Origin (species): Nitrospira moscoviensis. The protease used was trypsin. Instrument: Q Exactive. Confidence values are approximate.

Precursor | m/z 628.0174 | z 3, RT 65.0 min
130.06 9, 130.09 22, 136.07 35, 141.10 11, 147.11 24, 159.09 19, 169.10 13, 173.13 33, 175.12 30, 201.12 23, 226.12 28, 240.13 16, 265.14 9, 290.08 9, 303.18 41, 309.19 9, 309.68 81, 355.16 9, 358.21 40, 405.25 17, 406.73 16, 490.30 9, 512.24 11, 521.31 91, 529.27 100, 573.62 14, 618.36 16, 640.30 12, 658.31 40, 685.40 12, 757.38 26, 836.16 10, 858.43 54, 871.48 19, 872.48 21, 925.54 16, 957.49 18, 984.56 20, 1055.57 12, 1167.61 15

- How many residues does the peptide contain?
  Length: 18 residues.

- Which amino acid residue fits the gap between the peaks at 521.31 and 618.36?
  Difference 97.05, in line with proline (P) (residue mass 97.05).

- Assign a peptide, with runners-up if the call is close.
  IPAAPAPPPLVTVEPEQR [0.99]

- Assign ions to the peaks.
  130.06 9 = unassigned, 130.09 22 = unassigned, 136.07 35 = unassigned, 141.10 11 = int(PA-CO), 147.11 24 = unassigned, 159.09 19 = unassigned, 169.10 13 = int(PA), 173.13 33 = int(VT-CO), 175.12 30 = y1, 201.12 23 = int(VT), 226.12 28 = unassigned, 240.13 16 = int(PAA), 265.14 9 = y4++, 290.08 9 = unassigned, 303.18 41 = y2, 309.19 9 = unassigned, 309.68 81 = unassigned, 355.16 9 = int(PEQ), 358.21 40 = unassigned, 405.25 17 = int(PPPL), 406.73 16 = unassigned, 490.30 9 = unassigned, 512.24 11 = y4-NH3, 521.31 91 = b6, 529.27 100 = y4, 573.62 14 = unassigned, 618.36 16 = b7, 640.30 12 = y5-H2O, 658.31 40 = y5, 685.40 12 = unassigned, 757.38 26 = y6, 836.16 10 = unassigned, 858.43 54 = y7, 871.48 19 = unassigned, 872.48 21 = unassigned, 925.54 16 = b10, 957.49 18 = y8, 984.56 20 = unassigned, 1055.57 12 = unassigned, 1167.61 15 = y10

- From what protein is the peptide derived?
  Putative Peptidase M16 (NITMOv2_4603, A0A0K2GJ59), residues 322 to 339.

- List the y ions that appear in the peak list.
  y1, y2, y4, y5, y6, y7, y8 and y10.

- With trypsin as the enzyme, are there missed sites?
  No.

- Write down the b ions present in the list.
  b6, b7 and b10.